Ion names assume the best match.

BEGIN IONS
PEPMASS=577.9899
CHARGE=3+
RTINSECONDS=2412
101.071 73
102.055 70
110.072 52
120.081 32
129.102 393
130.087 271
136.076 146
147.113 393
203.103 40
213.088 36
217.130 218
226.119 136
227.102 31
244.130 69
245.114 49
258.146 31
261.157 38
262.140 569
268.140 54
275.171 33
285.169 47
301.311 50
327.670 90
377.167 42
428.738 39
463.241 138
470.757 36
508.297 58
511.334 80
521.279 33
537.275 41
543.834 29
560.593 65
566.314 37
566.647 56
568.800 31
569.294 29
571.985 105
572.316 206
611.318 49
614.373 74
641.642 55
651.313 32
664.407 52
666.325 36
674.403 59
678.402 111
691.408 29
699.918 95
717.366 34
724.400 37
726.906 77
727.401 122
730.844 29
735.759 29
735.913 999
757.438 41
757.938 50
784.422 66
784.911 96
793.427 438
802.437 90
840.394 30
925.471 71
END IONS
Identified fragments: a1 101.071; y1-H2O 129.102; y1-NH3 130.087; imm Y 136.076; y1 147.113; y2-H2O 244.130; y2-NH3 245.114; y2 262.140; b2-NH3 268.140; b2 285.169; y3 377.167; y7-NH3^2 428.738; b8^2 508.297; b4 511.334; y9-NH3^2 521.279; parent-H2O^3 571.985; parent-NH3^3 572.316; y10^2 611.318; b10^2 614.373; b5 674.403; b11^2 678.402; y6 717.366; y12^2 724.400; b12-H2O^2 726.906; b12-NH3^2 727.401; b12^2 735.913; b13-H2O^2 784.422; b13-NH3^2 784.911; b13^2 793.427; y13^2 802.437
Peptide call: QRLIYQGRVLQDDK [99%]
Mods: none; Formula: C75H126N24O23; Intensity explained: 72%; Backbone bonds with an ion: 9 of 13; Order not shown by the fragments: Q6-R8, V9-L10

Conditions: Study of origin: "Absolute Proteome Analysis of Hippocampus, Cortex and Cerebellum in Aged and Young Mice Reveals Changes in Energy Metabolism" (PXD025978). The sample was taken from Mus musculus. Conditions of this sample: strain: C57BL/10J; extract: SDS lysate, MED FASP LysC and trypsin digest. Peptides were generated by digestion with trypsin. Acquired on Q Exactive HF with HCD.